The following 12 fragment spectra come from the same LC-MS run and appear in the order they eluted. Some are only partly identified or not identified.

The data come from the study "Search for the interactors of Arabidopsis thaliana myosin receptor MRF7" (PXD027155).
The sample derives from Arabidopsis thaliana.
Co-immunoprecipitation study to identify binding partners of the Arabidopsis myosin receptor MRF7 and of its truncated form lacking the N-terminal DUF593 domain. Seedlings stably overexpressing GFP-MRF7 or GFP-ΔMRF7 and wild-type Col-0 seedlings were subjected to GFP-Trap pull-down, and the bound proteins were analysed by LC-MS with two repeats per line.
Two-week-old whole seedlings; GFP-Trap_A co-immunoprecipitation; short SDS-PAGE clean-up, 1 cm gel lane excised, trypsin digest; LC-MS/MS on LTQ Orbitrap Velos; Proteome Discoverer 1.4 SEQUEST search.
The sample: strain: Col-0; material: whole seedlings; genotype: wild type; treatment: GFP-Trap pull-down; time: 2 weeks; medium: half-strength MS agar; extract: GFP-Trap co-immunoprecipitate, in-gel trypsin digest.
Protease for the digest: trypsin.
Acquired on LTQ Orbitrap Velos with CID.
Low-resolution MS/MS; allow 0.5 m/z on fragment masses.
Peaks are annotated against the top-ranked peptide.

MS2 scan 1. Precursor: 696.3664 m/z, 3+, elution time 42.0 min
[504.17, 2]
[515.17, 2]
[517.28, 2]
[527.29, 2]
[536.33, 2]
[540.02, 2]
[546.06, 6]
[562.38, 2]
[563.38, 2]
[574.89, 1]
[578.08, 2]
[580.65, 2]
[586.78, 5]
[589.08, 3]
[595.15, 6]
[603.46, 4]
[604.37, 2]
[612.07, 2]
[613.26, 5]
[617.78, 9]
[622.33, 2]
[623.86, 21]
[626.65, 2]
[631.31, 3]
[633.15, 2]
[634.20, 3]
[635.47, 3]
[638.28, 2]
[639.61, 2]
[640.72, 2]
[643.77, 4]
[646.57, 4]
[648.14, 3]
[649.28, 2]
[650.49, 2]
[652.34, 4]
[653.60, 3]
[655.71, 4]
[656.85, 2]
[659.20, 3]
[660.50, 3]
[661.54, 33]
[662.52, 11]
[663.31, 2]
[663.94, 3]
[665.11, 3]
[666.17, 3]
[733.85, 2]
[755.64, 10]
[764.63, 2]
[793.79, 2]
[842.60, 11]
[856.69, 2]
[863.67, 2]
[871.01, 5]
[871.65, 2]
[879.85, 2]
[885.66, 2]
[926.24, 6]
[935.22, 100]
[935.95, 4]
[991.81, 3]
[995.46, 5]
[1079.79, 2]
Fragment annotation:
mz,ion
603.46,b7
755.64,b16^2+
842.60,b17^2+ +C[+71.0371]
935.22,b19^2+ +GQ
623.86,b19^3+
661.54,b20^3+ +L
617.78,b19-H2O^3+
604.37,b7 M+1
Sequences that fit: {"VGSSSGKPTKPVVVADC[+71.0371]GQLS": "probable, 85%"}
Share of listed intensity explained: 54%
Protein match: Peptidyl-prolyl cis-trans isomerase CYP18-3 (CYP18-3, P34790)
Protein positions: 152-172
Taxon: Arabidopsis thaliana

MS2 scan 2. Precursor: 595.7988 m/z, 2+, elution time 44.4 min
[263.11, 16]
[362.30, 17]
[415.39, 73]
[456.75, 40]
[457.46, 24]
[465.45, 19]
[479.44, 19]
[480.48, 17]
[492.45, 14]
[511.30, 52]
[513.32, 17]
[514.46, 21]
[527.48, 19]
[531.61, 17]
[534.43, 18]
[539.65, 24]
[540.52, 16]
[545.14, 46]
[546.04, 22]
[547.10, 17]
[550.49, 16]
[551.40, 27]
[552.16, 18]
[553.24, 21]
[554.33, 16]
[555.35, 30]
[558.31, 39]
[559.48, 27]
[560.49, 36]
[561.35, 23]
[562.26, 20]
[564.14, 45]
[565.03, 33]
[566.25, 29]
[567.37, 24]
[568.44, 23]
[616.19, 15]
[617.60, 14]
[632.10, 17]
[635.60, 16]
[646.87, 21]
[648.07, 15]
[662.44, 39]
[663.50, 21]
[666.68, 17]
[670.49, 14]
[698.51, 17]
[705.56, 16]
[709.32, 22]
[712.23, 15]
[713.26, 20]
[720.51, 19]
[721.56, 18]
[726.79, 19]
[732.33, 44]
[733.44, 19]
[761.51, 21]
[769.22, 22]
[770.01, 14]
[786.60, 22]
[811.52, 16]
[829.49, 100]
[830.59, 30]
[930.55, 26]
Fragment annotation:
mz,ion
564.14,y5
732.33,y7 +PA
829.49,y8 +P
415.39,y8^2+
930.55,y9 +T
514.46,y10^2+ +P
362.30,b3 +YPT
733.44,y7 M+1
830.59,y8 M+1
Sequences that fit: {"YPTPPAVC[+71.0371]SGK": "likely, 70%"}

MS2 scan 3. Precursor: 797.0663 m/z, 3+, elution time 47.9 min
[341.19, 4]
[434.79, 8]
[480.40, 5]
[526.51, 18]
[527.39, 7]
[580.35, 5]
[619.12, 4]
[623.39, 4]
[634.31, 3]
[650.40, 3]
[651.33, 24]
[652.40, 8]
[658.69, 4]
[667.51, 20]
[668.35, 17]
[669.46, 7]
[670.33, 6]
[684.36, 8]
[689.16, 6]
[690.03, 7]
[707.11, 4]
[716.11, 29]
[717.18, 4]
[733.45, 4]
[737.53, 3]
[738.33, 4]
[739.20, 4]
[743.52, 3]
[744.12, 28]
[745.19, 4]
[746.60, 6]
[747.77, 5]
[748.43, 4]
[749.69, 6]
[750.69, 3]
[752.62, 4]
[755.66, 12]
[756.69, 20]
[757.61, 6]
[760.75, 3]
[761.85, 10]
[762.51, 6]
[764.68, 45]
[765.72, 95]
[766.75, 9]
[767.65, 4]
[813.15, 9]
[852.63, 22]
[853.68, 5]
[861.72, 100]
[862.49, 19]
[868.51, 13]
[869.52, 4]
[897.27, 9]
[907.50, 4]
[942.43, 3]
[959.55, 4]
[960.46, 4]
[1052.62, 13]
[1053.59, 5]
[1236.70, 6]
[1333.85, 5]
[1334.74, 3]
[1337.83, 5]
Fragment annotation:
mz,ion
684.36,y7
868.51,y9 +PS
434.79,y9^2+
1052.62,y11 +PS
1236.70,y13 +PS
619.12,y13^2+
1333.85,y14 +P
667.51,y14^2+
716.11,y15^2+ +P
764.68,y16^2+ +P
813.15,y17^2+ +P
861.72,y18^2+ +P
897.27,y19^2+ +A
959.55,b10
1337.83,b14
761.85,b16^2+ +PS
755.66,y16-H2O^2+
852.63,y18-H2O^2+
580.35,b6-NH3
650.40,b7-H2O
651.33,b7-NH3
748.43,b8-NH3
652.40,b7-NH3 M+1
869.52,y9 M+1
1053.59,y11 M+1
1334.74,y14 M+1
Sequences that fit: {"AAPQDNAPPPPPPSPSPSPSPQGAK": "probable, 90%"}
Share of listed intensity explained: 52%

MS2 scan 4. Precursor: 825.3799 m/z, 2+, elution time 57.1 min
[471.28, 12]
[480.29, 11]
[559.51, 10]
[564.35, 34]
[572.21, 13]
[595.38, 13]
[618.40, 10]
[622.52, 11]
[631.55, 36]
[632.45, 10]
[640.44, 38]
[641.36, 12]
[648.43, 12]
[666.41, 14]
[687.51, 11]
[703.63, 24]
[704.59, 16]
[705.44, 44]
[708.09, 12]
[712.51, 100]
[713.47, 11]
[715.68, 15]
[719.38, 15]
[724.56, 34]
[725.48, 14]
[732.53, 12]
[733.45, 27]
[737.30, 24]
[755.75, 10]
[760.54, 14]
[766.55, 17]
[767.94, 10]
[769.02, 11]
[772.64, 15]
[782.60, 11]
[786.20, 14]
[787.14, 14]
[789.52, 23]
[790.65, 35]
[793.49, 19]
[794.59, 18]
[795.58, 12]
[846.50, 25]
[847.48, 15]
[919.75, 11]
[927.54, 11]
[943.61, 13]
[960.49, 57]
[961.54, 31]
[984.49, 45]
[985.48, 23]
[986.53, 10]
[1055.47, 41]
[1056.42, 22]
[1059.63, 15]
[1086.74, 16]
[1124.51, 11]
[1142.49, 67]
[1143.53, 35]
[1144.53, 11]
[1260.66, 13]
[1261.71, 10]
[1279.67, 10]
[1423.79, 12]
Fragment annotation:
mz,ion
564.35,y4
927.54,y7 +TFD
984.49,y8 +G
1055.47,y9 +A
1142.49,y10 +S
1279.67,y11 +H
640.44,y11^2+
733.45,y12^2+ +W
769.02,y13^2+ +A
595.38,b5
666.41,b6 +A
1260.66,b11
1124.51,y10-H2O
648.43,b6-H2O
705.44,b7-H2O
480.29,a4
985.48,y8 M+1
1056.42,y9 M+1
1143.53,y10 M+1
1261.71,b11 M+1
Sequences that fit: {"LAWHSAGTFDC[+71.0371]QSR": "probable, 85%"}
Share of listed intensity explained: 37%
Protein match: L-ascorbate peroxidase 1, cytosolic (APX1, Q05431)
Protein positions: 39-52
Taxon: Arabidopsis thaliana

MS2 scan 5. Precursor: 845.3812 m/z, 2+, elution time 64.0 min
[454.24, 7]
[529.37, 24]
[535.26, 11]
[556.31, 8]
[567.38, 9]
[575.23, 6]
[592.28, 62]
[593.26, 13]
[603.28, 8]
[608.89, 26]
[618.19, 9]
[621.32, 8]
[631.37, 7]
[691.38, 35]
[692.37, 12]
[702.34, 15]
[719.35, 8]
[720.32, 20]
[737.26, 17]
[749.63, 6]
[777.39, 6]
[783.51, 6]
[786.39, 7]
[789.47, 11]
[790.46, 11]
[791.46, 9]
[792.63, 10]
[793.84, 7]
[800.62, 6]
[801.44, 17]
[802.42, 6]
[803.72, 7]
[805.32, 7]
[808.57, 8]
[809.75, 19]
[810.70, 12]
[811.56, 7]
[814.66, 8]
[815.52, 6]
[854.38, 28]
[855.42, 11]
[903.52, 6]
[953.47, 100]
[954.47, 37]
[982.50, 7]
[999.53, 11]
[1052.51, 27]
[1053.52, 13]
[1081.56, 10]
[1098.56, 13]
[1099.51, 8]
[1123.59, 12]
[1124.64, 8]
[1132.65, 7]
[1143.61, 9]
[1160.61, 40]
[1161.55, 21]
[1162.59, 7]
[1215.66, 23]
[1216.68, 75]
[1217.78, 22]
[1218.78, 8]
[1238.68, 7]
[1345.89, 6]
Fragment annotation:
mz,ion
535.26,y4
592.28,y5 +G
691.38,y6 +V
854.38,y7 +Y
953.47,y8 +V
1052.51,y9 +V
1123.59,y10 +A
1238.68,y11 +D
737.26,b7
999.53,b9 +VY
1098.56,b10 +V
575.23,y5-NH3
621.32,b6-NH3
719.35,b7-H2O
982.50,b9-NH3
1081.56,b10-NH3
720.32,b7-NH3 or y13^2+
593.26,y5 M+1
692.37,y6 M+1
855.42,y7 M+1
954.47,y8 M+1
1053.52,y9 M+1
1099.51,b10 M+1
1124.64,y10 M+1
Sequences that fit: {"YSNSDAVVYVGC[+71.0371]GER": "likely, 70%"}

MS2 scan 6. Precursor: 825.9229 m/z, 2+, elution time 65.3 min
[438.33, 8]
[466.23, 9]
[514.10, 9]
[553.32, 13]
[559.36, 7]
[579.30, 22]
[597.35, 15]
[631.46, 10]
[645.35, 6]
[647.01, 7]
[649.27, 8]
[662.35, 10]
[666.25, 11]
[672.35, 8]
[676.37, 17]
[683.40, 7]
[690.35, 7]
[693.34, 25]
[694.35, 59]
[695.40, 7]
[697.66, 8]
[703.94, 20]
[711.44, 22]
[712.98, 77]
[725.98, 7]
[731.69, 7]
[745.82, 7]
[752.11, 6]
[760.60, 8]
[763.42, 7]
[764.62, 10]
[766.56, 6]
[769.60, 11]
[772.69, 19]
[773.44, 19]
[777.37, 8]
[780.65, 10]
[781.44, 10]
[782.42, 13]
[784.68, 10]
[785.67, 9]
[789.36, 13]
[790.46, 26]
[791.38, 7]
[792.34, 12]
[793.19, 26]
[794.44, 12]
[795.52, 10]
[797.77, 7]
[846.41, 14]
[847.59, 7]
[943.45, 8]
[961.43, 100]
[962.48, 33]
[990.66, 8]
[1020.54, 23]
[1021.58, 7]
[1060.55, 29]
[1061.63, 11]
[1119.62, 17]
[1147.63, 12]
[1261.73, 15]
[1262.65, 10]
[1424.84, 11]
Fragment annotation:
mz,ion
789.36,y8
846.41,y9 +G
961.43,y10 +N[+0.9840]
1060.55,y11 +V
1147.63,y12 +S
1261.73,y14 +GG
631.46,y14^2+
712.98,y15^2+ +Y
769.60,y16^2+ +I
690.35,b7
943.45,y10-H2O
672.35,b7-H2O
662.35,a7
777.37,a8
847.59,y9 M+1
962.48,y10 M+1
1061.63,y11 M+1
1262.65,y14 M+1
Sequences that fit: {"IIYGGSVN[+0.9840]GGNSAELAK": "probable, 90%"}
Share of listed intensity explained: 39%
Protein match: Triosephosphate isomerase, chloroplastic (TIM, Q9SKP6)
Protein positions: 266-282
Taxon: Arabidopsis thaliana

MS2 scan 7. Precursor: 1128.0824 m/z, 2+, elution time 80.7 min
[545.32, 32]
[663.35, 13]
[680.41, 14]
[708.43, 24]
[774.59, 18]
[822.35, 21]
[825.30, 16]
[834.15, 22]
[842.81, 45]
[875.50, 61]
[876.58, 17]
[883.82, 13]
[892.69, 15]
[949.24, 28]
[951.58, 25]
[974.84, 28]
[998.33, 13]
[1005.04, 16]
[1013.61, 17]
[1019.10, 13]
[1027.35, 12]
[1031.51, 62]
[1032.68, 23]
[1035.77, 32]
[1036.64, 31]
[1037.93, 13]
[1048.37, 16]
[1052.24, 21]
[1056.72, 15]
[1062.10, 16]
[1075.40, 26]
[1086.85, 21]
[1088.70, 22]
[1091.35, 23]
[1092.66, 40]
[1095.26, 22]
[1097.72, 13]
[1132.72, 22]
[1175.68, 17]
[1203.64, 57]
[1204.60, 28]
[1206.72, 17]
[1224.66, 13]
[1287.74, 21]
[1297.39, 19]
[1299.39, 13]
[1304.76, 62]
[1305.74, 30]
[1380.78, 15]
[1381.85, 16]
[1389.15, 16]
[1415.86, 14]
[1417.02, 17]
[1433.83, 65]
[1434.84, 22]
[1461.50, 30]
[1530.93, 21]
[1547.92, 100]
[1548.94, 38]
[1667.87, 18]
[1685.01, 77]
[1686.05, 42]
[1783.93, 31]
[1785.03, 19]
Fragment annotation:
mz,ion
545.32,y5
875.50,y8 +TND
1031.51,y10 +GV
1132.72,y11 +T
1203.64,y12 +A
1304.76,y13 +T
1433.83,y14 +E
1547.92,y15 +N
1685.01,y16 +H
842.81,y16^2+
1783.93,y17 +V
892.69,y17^2+
949.24,y18^2+ +I
1092.66,y20^2+ +IC[+71.0371]
708.43,b6
822.35,b7 +N
951.58,b8 +E
1224.66,b11 +TAT
1380.78,b13 +GV
1013.61,y10-H2O
1287.74,y13-NH3
1415.86,y14-H2O
1667.87,y16-NH3
1206.72,b11-H2O
680.41,a6
774.59,y7 or y15^2+
876.58,y8 M+1
1032.68,y10 M+1
1204.60,y12 M+1
1305.74,y13 M+1
1381.85,b13 M+1
1434.84,y14 M+1
1548.94,y15 M+1
1686.05,y16 M+1
1785.03,y17 M+1
Sequences that fit: {"AIC[+71.0371]IVHNETATGVTNDISAVR": "likely, 75%"}

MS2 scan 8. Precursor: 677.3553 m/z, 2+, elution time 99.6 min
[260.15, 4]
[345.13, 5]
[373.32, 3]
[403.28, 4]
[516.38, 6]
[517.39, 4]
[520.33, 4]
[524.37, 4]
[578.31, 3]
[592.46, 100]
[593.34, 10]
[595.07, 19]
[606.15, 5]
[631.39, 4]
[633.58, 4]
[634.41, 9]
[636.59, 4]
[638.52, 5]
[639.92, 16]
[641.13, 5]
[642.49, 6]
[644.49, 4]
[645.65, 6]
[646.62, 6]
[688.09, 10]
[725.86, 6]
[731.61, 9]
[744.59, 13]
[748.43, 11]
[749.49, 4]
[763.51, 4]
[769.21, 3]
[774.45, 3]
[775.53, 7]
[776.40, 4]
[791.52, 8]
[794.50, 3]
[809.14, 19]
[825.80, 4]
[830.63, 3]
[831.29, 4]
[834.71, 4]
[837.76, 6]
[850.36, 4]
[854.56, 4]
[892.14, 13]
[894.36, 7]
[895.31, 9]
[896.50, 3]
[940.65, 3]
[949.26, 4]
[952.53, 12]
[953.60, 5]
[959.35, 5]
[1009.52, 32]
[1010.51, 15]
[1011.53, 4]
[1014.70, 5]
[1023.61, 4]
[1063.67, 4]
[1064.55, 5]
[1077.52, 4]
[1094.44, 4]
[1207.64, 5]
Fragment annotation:
mz,ion
260.15,y2 +IK
373.32,y3 +I
520.33,y4 +F
634.41,y5 +N
748.43,y6 +N
895.31,y7 +F
952.53,y8 +G
1009.52,y9 +G
592.46,y10^2+ +C[+71.0371]
345.13,b3 +GLC[+71.0371]
1094.44,b10
1207.64,b11 +I
1077.52,b10-NH3
578.31,a6
749.49,y6 M+1
896.50,y7 M+1
953.60,y8 M+1
1010.51,y9 M+1
Sequences that fit: {"GLC[+71.0371]GGFNNFIIK": "probable, 90%"}
Share of listed intensity explained: 45%

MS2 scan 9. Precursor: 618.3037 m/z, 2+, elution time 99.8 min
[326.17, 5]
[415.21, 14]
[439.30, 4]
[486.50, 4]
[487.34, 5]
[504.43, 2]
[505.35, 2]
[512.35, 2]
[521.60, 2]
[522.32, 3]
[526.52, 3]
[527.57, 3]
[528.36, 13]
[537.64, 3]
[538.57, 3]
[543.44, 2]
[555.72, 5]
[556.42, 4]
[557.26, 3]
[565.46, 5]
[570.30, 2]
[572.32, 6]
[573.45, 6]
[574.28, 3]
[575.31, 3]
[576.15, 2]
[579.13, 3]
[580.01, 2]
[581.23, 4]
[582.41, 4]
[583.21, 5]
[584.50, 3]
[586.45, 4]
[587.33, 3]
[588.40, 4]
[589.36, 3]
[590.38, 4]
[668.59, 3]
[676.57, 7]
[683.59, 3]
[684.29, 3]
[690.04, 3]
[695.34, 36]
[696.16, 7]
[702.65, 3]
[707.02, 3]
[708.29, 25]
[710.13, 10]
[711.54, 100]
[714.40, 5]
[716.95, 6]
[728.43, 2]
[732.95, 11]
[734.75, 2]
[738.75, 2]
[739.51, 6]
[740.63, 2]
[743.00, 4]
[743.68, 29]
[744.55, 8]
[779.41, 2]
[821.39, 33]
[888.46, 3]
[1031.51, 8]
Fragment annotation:
mz,ion
415.21,y4
528.36,y5 +L
728.43,y7 +GE[+14.0157]
888.46,y8 +C[+57.0215]
708.29,b6
821.39,b7 +L
1031.51,b9 +PL
Sequences that fit: {"IYAC[+57.0215]GE[+14.0157]LPLDA": "possible, 60%"}

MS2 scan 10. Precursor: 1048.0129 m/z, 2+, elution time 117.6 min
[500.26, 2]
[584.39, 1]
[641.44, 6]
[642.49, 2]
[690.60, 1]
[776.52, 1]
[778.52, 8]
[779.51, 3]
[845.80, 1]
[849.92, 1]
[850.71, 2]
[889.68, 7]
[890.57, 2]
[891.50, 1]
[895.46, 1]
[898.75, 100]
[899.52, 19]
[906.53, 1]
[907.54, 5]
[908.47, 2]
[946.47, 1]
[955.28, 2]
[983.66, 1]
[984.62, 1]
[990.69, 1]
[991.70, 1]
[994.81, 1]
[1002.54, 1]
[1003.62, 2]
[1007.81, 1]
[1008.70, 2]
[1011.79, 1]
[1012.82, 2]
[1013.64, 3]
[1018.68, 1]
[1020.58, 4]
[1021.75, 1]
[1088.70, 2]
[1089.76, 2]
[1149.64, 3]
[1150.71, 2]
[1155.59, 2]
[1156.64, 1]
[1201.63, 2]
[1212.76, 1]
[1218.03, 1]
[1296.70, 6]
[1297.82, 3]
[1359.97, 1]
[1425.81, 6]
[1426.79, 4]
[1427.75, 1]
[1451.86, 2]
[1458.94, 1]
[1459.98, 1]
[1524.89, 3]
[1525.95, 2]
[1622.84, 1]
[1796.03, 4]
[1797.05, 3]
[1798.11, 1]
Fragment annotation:
mz,ion
584.39,y4
641.44,y5 +G
778.52,y6 +H
907.54,y7 +E
1020.58,y8 +L
1149.64,y9 +E
1296.70,y10 +F
1425.81,y11 +E
1524.89,y12 +V
1796.03,y14 +PC[+71.0371]
898.75,y14^2+
779.51,y6 M+1
908.47,y7 M+1
1021.75,y8 M+1
1150.71,y9 M+1
1297.82,y10 M+1
1525.95,y12 M+1
1797.05,y14 M+1
Sequences that fit: {"WIPC[+71.0371]VEFELEHGFVYR": "likely, 70%"}

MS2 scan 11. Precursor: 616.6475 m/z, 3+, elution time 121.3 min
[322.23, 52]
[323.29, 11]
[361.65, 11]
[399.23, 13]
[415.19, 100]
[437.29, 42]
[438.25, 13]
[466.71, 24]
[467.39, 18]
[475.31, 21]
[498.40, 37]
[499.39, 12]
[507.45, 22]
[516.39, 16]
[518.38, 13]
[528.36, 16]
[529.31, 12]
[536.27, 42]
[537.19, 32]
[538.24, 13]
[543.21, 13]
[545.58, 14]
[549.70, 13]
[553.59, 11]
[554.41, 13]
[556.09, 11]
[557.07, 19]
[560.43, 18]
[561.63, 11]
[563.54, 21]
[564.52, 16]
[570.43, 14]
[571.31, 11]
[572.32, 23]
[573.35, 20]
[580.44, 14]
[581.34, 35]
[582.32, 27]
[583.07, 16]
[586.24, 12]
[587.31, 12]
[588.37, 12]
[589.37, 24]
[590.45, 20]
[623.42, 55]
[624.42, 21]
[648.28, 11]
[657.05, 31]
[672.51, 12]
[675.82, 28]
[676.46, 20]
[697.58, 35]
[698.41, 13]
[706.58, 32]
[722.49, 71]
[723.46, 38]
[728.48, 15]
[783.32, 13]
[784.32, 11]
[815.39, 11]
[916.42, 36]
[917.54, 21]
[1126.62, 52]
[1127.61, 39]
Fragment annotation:
mz,ion
322.23,y2 +FR
437.29,y3 +D
536.27,y4 +V
623.42,y5 +S
722.49,y6 +V
675.82,y11^2+
399.23,b4
498.40,b5 +V
672.51,b6 +C[+71.0371]
916.42,b8 +DE
507.45,b9^2+ +P
1126.62,b10 +L
657.05,b12^2+ +VS
706.58,b13^2+ +V
518.38,y4-H2O
697.58,b13-H2O^2+
438.25,y3 M+1
499.39,b5 M+1
624.42,y5 M+1
723.46,y6 M+1
917.54,b8 M+1
1127.61,b10 M+1
Sequences that fit: {"GILDVC[+71.0371]DEPLVSVDFR": "probable, 85%"}
Share of listed intensity explained: 48%

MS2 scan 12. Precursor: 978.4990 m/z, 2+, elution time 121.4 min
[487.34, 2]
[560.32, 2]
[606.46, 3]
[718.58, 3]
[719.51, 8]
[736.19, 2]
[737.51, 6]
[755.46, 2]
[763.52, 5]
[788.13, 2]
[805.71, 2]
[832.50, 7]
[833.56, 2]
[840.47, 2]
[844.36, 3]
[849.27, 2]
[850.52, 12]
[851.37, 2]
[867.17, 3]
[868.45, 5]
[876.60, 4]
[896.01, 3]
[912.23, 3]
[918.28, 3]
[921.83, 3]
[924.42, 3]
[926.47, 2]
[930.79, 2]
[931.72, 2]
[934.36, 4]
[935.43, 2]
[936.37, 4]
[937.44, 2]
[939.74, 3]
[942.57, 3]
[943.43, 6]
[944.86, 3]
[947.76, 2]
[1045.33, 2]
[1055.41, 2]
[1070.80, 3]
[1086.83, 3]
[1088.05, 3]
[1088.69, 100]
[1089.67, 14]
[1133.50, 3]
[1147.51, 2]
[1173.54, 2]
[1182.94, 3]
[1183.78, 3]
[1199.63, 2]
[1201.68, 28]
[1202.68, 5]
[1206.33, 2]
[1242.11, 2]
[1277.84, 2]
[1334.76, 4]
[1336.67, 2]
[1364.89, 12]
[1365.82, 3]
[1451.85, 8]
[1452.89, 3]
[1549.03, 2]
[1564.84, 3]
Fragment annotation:
mz,ion
763.52,y7
876.60,y8 +L
1088.69,y10 +PD
1201.68,y11 +L
1364.89,y12 +Y
1451.85,y13 +S
1564.84,y14 +L
755.46,b6
1183.78,y11-H2O
487.34,b4-H2O
737.51,b6-H2O
850.52,b7-H2O
840.47,a7
851.37,b7-H2O M+1
1089.67,y10 M+1
1202.68,y11 M+1
1365.82,y12 M+1
1452.89,y13 M+1
Sequences that fit: {"FE[+14.0157]TLSYLPDLTDSELAK": "probable, 85%"}
Share of listed intensity explained: 62%